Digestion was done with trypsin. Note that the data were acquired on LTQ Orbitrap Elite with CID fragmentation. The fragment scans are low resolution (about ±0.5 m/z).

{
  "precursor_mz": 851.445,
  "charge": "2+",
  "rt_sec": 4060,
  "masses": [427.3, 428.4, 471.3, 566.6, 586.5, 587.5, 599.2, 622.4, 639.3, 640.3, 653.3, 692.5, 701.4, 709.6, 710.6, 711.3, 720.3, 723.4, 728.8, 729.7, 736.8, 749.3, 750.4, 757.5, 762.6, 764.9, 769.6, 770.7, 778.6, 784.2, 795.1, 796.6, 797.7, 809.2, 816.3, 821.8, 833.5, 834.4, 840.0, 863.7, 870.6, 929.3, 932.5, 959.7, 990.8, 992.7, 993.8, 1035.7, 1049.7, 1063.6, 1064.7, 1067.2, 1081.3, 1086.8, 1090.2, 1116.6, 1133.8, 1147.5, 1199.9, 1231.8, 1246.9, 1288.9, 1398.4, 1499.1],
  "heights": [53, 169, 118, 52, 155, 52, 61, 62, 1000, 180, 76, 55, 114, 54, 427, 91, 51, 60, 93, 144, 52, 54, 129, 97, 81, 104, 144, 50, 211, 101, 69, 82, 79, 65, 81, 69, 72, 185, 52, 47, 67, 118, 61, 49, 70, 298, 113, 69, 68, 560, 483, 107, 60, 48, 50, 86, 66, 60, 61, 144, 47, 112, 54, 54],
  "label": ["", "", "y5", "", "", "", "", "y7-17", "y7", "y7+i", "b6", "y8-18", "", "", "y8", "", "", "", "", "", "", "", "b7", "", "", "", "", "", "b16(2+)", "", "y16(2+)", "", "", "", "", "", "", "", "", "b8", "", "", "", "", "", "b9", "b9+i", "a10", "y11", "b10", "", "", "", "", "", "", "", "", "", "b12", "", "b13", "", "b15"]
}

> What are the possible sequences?
LTHVDSPLEAPAGPLGQ (confidence 99%)

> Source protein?
Extended synaptotagmin-1 (ESYT1, Q9BSJ8), residues 958 to 974.

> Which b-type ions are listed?
b6, b7, b8, b9, b10, b12, b13, b15 and b16.